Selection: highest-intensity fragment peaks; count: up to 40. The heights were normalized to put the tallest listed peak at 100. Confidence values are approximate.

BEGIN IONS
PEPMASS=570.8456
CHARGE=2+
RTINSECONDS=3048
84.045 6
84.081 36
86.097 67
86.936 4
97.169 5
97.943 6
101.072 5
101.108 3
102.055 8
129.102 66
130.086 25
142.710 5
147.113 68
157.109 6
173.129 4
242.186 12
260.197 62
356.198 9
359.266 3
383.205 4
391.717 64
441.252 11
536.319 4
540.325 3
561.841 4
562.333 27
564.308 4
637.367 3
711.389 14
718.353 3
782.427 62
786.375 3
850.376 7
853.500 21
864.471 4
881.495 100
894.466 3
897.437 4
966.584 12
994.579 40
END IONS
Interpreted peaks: b9 881.495; y1 147.113; imm L/I 86.097; y1-H2O 129.102; b8++ 391.717; b8 782.427; y2 260.197; b10 994.579; imm K-NH3 84.081; precursor-NH3++ 562.333; y1-NH3 130.086; a9 853.500; b7 711.389; a10 966.584; y2-H2O 242.186; b9++ 441.252; b7++ 356.198; imm Q-NH3 84.045; imm Q 101.072; b8-NH3++ 383.205; b9-NH3 864.471; precursor-H2O++ 561.841; imm K 101.108; y3 359.266; b5 540.325
Ranked matches:
1. RLQAAGNAVIK, probability 0.99
Modifications: none | Molecular formula: C49H89N17O14 | Monoisotopic mass: 1139.6775 Da | Error: -0.7 ppm | Intensity explained: 92% | Cleavages seen: 5 of 10 | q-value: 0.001 | Protein's organism: Drosophila melanogaster | Order taken from the database: R1-A5, G6-N7

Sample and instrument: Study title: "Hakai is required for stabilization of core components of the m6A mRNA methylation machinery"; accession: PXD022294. The sample analysed here came from Drosophila melanogaster. Sample details: strain: S2R+; material: cells; genotype: control knockdown (lacZ dsRNA). Digestion of the proteins employed trypsin. Note that the data were acquired on Q Exactive Plus with HCD fragmentation.